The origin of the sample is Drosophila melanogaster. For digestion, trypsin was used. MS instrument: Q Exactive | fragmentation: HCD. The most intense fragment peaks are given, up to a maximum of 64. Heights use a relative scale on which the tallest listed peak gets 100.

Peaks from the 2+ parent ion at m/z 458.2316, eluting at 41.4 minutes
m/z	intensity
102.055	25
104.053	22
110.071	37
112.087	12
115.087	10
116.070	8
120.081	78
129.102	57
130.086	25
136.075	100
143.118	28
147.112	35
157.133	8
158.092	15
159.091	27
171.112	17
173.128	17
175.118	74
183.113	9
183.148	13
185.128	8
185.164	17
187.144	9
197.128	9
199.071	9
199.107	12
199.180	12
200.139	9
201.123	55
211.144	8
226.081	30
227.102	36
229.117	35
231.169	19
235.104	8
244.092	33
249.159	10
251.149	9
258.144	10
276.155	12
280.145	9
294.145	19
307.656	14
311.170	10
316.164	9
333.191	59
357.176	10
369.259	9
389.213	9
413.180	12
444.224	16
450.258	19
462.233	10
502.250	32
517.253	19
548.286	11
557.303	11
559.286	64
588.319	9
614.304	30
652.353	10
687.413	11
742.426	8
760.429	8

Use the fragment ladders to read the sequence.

A neutral mass of 914.449 Da follows from the precursor at m/z 458.2316 with charge 2+.

y series (read from the C-terminus; start 19.018, water plus a proton):
y1 147.112: +128.094 = K
y2 333.191: +186.079 = W
y3 462.233: +129.042 = E
y4 559.286: +97.053 = P
Gap between the last y ion and the whole peptide (MH+): 356.17 = an open gap

Here is the b series, read from the N-terminus and starting from a proton (1.007):
b2 244.092: +243.085 = a gap that may be D + Q, or E + N, or G + W (this step gives no order)
b3 357.176: +113.084 = L/I

Together the steps give {243.085}LPEWK, with each open stretch written as its mass. I and L are not distinguished.

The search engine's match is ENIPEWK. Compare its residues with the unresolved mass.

243.085 = EN (calculated 243.086)
The whole peptide comes to 914.450 Da, against 914.449 measured.

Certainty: 0.99
Fragment assignments: a1 102.06, y1-H2O 129.10, y1-NH3 130.09, y1 147.11, imm(W) 159.09, b2-H2O 226.08, b2 244.09, y4++ 280.15, y2-NH3 316.16, y2 333.19, b3 357.18, PEW internal 413.18, y3-H2O 444.22, y3 462.23, y4 559.29